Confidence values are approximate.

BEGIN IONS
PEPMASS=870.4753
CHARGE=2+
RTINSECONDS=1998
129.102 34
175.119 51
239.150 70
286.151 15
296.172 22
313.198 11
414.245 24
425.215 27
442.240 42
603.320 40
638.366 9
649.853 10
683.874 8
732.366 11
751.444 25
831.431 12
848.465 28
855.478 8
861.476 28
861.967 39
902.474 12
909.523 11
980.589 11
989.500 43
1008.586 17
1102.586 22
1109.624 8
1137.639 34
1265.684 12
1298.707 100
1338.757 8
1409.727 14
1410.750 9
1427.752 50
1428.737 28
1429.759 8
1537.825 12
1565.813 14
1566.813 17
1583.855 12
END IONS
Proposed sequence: [+57.0215]-VREPVISAVEQTAQR, probability 0.90
PTMs: carbamidomethylation on the N-terminus; Formula: C73H126N24O25; Calculated mass: 1738.9326 Da; Share of listed intensity explained: 83%; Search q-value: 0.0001
Assignments: 129.10 a1, 175.12 y1, 286.15 y2-NH3, 296.17 b2-NH3, 313.20 b2, 414.25 a3, 425.22 b3-NH3, 442.24 b3, 603.32 y5, 638.37 b5, 649.85 y12++, 683.87 b12++, 732.37 y6, 751.44 b6, 831.43 y7, 861.48 parent-H2O++, 861.97 parent-NH3++, 902.47 y8, 909.52 b8, 980.59 a9, 989.50 y9, 1008.59 b9, 1102.59 y10, 1137.64 b10, 1265.68 b11, 1298.71 y12, 1409.73 y13-H2O, 1427.75 y13, 1537.83 a14, 1565.81 b14, 1566.81 y14-NH3, 1583.86 y14

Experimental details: The origin of the sample is Sus scrofa domesticus. Sample details: material: decellularized heart extracellular matrix hydrogel. Protease for the digest: trypsin. Acquisition: HCD on Q Exactive HF.